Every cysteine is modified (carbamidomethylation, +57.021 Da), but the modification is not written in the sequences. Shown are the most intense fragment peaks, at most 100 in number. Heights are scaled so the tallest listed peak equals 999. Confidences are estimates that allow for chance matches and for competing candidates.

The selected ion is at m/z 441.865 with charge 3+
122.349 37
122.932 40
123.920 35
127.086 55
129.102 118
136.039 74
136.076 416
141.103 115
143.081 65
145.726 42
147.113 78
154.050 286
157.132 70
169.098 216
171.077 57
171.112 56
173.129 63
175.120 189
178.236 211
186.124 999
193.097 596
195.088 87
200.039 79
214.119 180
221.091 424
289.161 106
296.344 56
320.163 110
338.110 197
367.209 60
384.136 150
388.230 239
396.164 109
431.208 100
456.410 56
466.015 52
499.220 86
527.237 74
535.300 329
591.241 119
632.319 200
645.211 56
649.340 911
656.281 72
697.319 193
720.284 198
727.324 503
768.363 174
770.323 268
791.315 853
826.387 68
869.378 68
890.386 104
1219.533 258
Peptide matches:
1) NVGYVAECM[Oxidation]HK - confident, 99%
Modifications: oxidation on M9
Chemical formula: C55H86N16O18S2
Bonds covered: 8 of 10
Matched peaks: 147.11 = y1, 431.21 = y3, 591.24 = y4, 720.28 = y5, 791.32 = y6, 396.16 = y6^2, 890.39 = y7, 527.24 = y8^2, 214.12 = b2, 129.10 = y1-18, 367.21 = y3-64, 656.28 = y5-64, 727.32 = y6-64, 826.39 = y7-64, 186.12 = a2, 320.16 = int(VGY), 136.08 = imm. Y

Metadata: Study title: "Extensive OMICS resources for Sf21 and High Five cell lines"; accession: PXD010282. Species in the dataset: Spodoptera frugiperda and Trichoplusia ni. The sample: strain: High Five; material: cells; extract: tryptic peptides, high pH reversed-phase prefractionated; method: MaxQuant Andromeda peak list, HCD FTMS. The sample was digested using trypsin. Charge deconvolution was applied to those fragments whose charge was readable.